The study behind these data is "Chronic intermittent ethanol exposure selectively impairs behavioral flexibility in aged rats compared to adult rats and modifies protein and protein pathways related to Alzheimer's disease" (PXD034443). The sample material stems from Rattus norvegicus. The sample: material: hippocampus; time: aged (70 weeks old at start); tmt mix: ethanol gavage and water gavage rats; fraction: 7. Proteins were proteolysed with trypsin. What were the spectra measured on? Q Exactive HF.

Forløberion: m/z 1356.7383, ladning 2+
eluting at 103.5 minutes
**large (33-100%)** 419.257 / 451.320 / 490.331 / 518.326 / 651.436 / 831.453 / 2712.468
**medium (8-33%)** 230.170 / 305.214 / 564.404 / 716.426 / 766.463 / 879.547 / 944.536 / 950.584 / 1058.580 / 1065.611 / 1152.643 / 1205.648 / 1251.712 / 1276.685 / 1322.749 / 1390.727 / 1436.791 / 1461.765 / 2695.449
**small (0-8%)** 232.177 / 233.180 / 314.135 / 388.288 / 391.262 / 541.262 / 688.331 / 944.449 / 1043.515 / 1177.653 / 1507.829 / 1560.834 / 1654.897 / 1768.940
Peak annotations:
ion	m/z
tag ion	305.21
int. PTD	314.14
a1+	391.26
b1+	419.26
y1+	451.32
a2+	490.33
b2+	518.33
int. PTDIN	541.26
y2+	564.40
y3+	651.44
int. PTDINF	688.33
b4+	716.43
y4+	766.46
b5+	831.45
y5+	879.55
b6+	944.54
y6+	950.58
b7+	1058.58
y7+	1065.61
y8+	1152.64
a8+	1177.65
b8+	1205.65
y9+	1251.71
b9+	1276.69
y10+	1322.75
b10+	1390.73
y11+	1436.79
b11+	1461.77
y12+	1507.83
b12+	1560.83
y13+	1654.90
y14+	1768.94
precursor+	2712.47
Assignment: (+304.21)-NVPTDINFANAVSDALDSLK(+304.21)
How sure: 0.99
Chemical formula: C107[13C]14H196N26[15N]4O39
Precursor mass error: -0.2 ppm
Share of listed intensity explained: 94%
Bond coverage: 18 of 19
Protein match: Glycerophosphocholine cholinephosphodiesterase ENPP6 (Enpp6, B0BND0)
Taxon: Rattus norvegicus
Residues the ladder does not order: P3-T4